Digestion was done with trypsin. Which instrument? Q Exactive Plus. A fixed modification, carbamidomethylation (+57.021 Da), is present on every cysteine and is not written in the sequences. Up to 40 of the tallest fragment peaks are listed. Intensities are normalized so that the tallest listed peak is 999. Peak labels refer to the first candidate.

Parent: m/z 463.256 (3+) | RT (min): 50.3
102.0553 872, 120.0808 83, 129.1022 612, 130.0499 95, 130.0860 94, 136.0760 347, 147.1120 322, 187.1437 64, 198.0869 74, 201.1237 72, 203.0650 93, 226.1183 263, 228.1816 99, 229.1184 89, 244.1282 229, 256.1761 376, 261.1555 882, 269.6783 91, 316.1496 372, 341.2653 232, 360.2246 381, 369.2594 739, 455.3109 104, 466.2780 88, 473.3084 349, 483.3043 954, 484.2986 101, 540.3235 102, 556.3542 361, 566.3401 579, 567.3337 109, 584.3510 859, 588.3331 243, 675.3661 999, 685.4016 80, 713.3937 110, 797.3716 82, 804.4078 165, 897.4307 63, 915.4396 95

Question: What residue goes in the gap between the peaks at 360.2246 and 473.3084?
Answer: The observed gap, 113.0838, agrees with the residue mass of leucine or isoleucine (L/I), 113.0841.

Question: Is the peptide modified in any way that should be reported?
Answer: No modification to report.

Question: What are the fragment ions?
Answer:
y1 +K	147.1120
y2 +N	261.1555
y3 +V	360.2246
y4 +L	473.3084
y5 +D	588.3331
y6 +S	675.3661
y7 +E	804.4078
b2 +RV	256.1761
b3 +L	369.2594
b4 +N	483.3043
b5 +T	584.3510
b6 +E	713.3937
y1-H2O	129.1022
y1-NH3	130.0860
y2-NH3	244.1282
b2-NH3^2	120.0808
b4-NH3	466.2780
b5-H2O	566.3401
b8-H2O	897.4307
a2	228.1816
a3	341.2653
a4	455.3109
a5	556.3542
a6	685.4016
int(DL-CO)	201.1237
int(SD)	203.0650
int(DL)	229.1184
int(SDL)	316.1496
E immonium	102.0553

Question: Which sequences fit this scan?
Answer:
- RVLNTESDLVNK (prob. 99%)